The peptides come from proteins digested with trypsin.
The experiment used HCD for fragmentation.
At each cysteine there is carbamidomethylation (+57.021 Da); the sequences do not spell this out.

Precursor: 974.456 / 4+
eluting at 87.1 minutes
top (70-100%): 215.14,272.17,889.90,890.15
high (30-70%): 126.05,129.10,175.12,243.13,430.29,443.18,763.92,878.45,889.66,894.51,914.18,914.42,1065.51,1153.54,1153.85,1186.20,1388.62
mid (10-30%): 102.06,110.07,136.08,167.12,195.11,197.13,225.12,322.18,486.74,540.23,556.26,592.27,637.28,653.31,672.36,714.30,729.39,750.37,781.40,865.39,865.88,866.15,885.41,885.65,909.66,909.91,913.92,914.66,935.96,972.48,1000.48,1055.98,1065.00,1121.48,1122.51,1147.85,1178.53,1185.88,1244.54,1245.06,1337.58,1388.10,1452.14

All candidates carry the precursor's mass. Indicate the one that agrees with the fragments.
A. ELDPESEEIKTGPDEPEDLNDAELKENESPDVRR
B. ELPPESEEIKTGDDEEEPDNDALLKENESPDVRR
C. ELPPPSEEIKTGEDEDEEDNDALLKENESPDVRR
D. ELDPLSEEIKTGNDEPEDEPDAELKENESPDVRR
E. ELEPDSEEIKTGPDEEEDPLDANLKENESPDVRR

Chosen: C (ELPPPSEEIKTGEDEDEEDNDALLKENESPDVRR). b and y ions matched: 8 for A, 12 for B, 19 for C, 7 for D and 7 for E.

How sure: 99%
Peaks accounted for: 102.06 = a1, 175.12 = y1, 215.14 = a2, 225.12 = b2-18, 243.13 = b2, 322.18 = b3-18, 430.29 = y3, 443.18 = int. PSEE, 486.74 = y8(2+), 540.23 = int. PPSEE, 556.26 = int. PSEEI, 637.28 = int. PPPSEE, 653.31 = int. PPSEEI, 729.39 = y6, 750.37 = b7, 763.92 = y13(2+), 878.45 = y15(2+), 889.66 = y31(4+), 889.90 = y31(4+) iso1, 890.15 = y31(4+) iso2, 913.92 = y32(4+), 935.96 = y16(2+), 972.48 = y8, 1000.48 = y17(2+), 1055.98 = y18-18(2+), 1065.00 = y18(2+), 1065.51 = y18(2+) iso1, 1122.51 = y19(2+), 1153.54 = y30(3+), 1178.53 = y20-17(2+), 1185.88 = y31(3+), 1186.20 = y31(3+) iso1, 1244.54 = y21(2+), 1337.58 = y23(2+), 1388.10 = y24(2+), 1388.62 = b25-18(2+), 1452.14 = y25(2+)